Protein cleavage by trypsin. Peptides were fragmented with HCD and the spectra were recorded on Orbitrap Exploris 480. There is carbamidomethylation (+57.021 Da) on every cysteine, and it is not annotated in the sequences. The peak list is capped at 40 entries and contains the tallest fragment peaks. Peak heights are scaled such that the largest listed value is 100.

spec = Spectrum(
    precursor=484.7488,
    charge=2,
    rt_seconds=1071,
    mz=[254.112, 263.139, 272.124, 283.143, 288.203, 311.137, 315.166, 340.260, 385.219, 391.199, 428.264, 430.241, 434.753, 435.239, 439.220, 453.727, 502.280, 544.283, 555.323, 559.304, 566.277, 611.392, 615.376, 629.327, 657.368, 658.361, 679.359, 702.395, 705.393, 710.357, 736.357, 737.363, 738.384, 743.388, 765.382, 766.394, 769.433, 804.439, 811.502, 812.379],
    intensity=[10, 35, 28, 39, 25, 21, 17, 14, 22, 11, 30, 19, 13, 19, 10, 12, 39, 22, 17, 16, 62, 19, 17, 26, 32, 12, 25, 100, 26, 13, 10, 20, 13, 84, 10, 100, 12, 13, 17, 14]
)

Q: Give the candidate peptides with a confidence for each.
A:
- TTSIMLM(ox)R (0.98)

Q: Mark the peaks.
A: 272.124 is b3-H2O | 435.239 is y3 | 502.280 is y4-CH4SO | 566.277 is y4 | 629.327 is b6-H2O | 679.359 is y5 | 702.395 is y6-CH4SO | 766.394 is y6

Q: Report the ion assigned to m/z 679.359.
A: What appears at m/z 679.359 is y5, namely the last 5 residues (IMLMR), charge 1+.

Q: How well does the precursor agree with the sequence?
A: Calculation gives m/z 484.7488, hence an error of 0.0 ppm.

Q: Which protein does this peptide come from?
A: Crp/Fnr family transcriptional regulator (BHS09_31380, A0AAE6G5U2), residues 395 to 402 (not unique: other genes encoding it, 1).